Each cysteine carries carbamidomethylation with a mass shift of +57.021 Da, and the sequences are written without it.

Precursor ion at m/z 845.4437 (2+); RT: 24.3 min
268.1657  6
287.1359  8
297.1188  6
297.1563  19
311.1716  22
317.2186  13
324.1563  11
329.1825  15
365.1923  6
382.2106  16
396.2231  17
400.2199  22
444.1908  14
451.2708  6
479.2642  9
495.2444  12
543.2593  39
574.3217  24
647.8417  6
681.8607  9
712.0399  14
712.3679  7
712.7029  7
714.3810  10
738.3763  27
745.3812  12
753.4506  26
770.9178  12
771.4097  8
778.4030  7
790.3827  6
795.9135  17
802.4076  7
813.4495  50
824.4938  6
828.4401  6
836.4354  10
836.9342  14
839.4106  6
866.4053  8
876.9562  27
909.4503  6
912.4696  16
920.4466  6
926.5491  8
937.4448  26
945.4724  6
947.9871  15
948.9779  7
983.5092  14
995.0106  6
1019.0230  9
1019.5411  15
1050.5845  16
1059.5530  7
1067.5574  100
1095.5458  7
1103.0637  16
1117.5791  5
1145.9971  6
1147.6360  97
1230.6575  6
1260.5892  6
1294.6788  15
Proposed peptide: VPAQM[Oxidation]PPEAPPELVAK (prob. 99%)
PTMs: oxidation on M5
Formula: C76H124N18O23S
Theoretical neutral mass: 1688.8807 Da
Precursor mass error: -4.7 ppm
Explained intensity: 60%
Backbone bonds with an ion: 9 of 15
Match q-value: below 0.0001
From protein: Uncharacterized protein (MXAN_2454, Q1D9J9)
Protein positions: 10-25
Neutral mass: 1688.873 Da
Order not fixed by the main ion series: P2-A3, P7-E8, P10-E12, V14-K16
Ion assignments:
  1067.5574 b11-CH4SO
  1147.6360 y11
  813.4495 precursor-CH4SO++
  543.2593 b5
  738.3763 y14-H2O++
  753.4506 y7
  937.4448 b9
  574.3217 y11++
  297.1563 int(PAQ)
  795.9135 y15++
  396.2231 b4
  1050.5845 y10
  1294.6788 y12
  836.9342 precursor-NH3++
  444.1908 int(PAQM[Oxidation])
  317.2186 y3
  324.1563 int(PPE)
  836.4354 precursor-H2O++
  479.2642 b5-CH4SO
  866.4053 b8
  802.4076 b8-CH4SO
  909.4503 a9
  824.4938 y8
  647.8417 y12++
  1260.5892 b12
  268.1657 b3

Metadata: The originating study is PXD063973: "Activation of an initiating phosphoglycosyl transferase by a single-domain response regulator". Source species: Myxococcus xanthus DK 1622. Recorded for this sample: strain: DK1622 background; material: cells. The proteins underwent trypsin digestion. Mass spectrometer: Orbitrap Exploris 480. Fragmentation method: HCD.